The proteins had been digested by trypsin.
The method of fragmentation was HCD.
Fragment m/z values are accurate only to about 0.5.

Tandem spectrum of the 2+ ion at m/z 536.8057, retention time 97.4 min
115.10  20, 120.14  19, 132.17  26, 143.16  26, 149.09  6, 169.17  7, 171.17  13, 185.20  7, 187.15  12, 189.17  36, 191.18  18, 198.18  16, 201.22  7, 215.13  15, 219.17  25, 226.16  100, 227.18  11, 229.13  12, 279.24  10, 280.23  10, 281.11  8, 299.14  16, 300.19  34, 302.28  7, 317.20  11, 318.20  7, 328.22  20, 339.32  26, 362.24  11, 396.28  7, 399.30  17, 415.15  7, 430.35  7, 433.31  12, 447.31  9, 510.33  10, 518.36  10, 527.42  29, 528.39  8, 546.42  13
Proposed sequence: VDIAFPQLGL (confidence 0.99)
Theoretical neutral mass: 1071.5964 Da
Bond coverage: 8 of 9
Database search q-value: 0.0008
Termini: one end was not made by the enzyme
Peak labels: 120.14 [F immonium], 132.17 [y1], 171.17 [y2-H2O], 187.15 [a2], 189.17 [y2], 215.13 [b2], 300.19 [a3], 302.28 [y3], 328.22 [b3], 399.30 [b4], 430.35 [y4], 510.33 [y5-NH3], 527.42 [y5], 546.42 [b5]